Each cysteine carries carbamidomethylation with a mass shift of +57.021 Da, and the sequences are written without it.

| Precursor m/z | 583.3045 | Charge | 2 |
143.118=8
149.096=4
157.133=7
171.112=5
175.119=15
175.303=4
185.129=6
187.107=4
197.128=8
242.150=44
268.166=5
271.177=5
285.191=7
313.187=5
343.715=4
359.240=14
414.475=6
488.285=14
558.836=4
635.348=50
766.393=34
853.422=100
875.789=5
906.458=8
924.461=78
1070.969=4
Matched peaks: y1 = 175.119, y3 = 359.240, y4 = 488.285, y5 = 635.348, y6 = 766.393, y7 = 853.422, y8 = 924.461, b3 = 242.150, b4 = 313.187, y2-NH3 = 271.177, y8-H2O = 906.458, a4 = 285.191, internal GL-CO = 143.118, internal LA-CO = 157.133, internal GL = 171.112, internal LA = 185.129
Possible identities:
1) AGLASMFEAIR (confidence 99%)
Molecular formula: C51H84N14O15S | Monoisotopic mass: 1164.5961 Da | Precursor error: -1.4 ppm | Bonds covered: 7 of 10 | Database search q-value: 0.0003 | Residues whose order the peaks leave open: A1-L3, A9-I10

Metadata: Protease: trypsin. Spectra were acquired by HCD fragmentation; the instrument was Q Exactive HF.